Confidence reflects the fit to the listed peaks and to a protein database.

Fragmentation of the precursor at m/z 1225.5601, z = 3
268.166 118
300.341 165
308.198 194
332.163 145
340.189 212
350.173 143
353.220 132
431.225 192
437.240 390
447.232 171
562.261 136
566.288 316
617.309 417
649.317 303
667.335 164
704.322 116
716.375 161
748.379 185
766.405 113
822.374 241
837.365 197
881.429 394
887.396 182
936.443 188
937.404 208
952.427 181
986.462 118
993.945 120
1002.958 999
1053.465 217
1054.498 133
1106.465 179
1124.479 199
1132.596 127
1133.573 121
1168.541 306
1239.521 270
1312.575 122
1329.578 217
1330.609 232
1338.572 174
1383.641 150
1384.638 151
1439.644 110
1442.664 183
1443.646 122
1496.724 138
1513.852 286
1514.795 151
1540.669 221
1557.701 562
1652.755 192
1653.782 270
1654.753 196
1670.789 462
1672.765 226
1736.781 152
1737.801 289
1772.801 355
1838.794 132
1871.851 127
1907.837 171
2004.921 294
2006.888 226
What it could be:
1) LGLSIDEEENNDIDLPPLEETVDATDSKMEEVD, probability 0.90
PTMs: none
Theoretical neutral mass: 3673.6564 Da
Error: +0.6 ppm
From protein: Heat shock protein 90 (PF3D7_0708400, Q8IC05)
Residues: 713-745
Taxon: Plasmodium falciparum
Order not shown by the fragments: L1-S4, I5-E9, N10-D12, P17-E20, A24-D26, S27-D33
Interpreted peaks: 837.365 (y7), 1124.479 (y10), 1239.521 (y11), 1338.572 (y12), 1439.644 (y13), 1907.837 (y17), 2004.921 (y18), 1002.958 (y18++), 1652.755 (y29++), 986.462 (b9), 1329.578 (b12), 1442.664 (b13), 1557.701 (b14), 1670.789 (b15), 1106.465 (y10-H2O), 993.945 (y18-H2O++), 1772.801 (y32-NH3++), 353.220 (b4-H2O), 1312.575 (b12-NH3), 1540.669 (b14-NH3), 308.198 (internal LPP), 340.189 (internal PLE), 437.240 (internal PPLE), 566.288 (internal PPLEE), 667.335 (internal PPLEET)

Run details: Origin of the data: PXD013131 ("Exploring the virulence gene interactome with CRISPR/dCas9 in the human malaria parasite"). Species of origin: Plasmodium falciparum 3D7. The sample: strain: 3D7. Digestion enzyme: trypsin. The measurements used Q Exactive HF-X as the mass spectrometer and HCD for fragmentation.